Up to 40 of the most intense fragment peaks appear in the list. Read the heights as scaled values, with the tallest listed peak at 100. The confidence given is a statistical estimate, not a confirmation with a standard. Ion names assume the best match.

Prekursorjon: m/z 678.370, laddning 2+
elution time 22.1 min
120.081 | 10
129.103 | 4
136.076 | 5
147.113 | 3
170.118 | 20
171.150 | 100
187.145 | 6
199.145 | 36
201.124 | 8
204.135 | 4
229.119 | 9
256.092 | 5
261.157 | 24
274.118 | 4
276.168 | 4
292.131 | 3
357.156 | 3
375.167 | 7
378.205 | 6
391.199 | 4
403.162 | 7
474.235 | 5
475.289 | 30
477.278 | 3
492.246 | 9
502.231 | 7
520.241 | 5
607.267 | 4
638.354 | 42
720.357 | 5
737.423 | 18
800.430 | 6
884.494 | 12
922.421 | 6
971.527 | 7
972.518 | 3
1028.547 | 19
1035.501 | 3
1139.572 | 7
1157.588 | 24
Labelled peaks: 147.11 is y1 +K, 204.14 is y2 +G, 261.16 is y3 +G, 475.29 is y4 +K[+86.0368], 638.35 is y5 +Y, 737.42 is y6 +V, 884.49 is y7 +F, 971.53 is y8 +S, 1028.55 is y9 +G, 1157.59 is y10 +E, 199.15 is b2 +VV, 129.10 is y1-18, 1139.57 is y10-18, 171.15 is a2, 201.12 is int. VE-28, 229.12 is int. VE, 274.12 is int. GSF-18, 292.13 is int. GSF, 378.21 is int. YK[+86.0368], 391.20 is int. GSFV, 492.25 is int. YK[+86.0368]GG, 120.08 is imm F, 136.08 is imm Y
Plausible peptides:
  VVEGSFVYK[+86.0368]GGK 0.90
Intensity explained: 80%
Backbone bonds with an ion: 10 of 11
Protein: Rab GDP dissociation inhibitor alpha (Gdi1, P50396)
Position in protein: 104-115
Organism: Mus musculus
Neutral mass: 1354.725 Da
Order taken from the database: none

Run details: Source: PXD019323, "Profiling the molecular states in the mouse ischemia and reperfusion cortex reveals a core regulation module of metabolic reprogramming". Biological source: Mus musculus. Protease used: trypsin. Instrument = Q Exactive Plus; fragmentation = HCD.